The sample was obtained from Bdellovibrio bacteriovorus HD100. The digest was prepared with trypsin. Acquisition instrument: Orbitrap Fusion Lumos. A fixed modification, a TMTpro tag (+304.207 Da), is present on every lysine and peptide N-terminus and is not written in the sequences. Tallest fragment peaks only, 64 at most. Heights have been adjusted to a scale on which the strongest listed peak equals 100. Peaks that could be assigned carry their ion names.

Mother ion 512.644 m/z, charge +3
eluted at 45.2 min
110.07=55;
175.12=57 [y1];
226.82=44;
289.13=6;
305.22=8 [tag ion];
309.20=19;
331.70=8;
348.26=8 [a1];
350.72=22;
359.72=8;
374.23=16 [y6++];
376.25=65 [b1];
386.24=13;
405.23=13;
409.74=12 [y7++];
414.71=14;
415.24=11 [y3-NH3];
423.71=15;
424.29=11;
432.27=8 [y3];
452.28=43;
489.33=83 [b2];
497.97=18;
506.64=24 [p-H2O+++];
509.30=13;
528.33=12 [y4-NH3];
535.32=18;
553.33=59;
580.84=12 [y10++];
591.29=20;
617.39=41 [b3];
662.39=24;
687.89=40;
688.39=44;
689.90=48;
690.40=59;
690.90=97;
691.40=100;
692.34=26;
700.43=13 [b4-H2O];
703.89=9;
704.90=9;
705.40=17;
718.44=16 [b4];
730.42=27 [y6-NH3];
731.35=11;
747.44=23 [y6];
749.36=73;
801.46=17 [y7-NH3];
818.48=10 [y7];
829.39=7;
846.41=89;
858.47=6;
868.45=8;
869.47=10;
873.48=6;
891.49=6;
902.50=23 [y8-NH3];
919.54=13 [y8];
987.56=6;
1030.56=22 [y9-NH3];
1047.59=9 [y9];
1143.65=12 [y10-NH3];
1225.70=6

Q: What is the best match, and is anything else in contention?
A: AIQTATTITRR - very high, 99%
Looks chimeric with: FTHPGTGEVMR [z=3] - y3 405.23, b2 553.33, y5 591.29, y6 692.34, y7 749.36, y8 846.41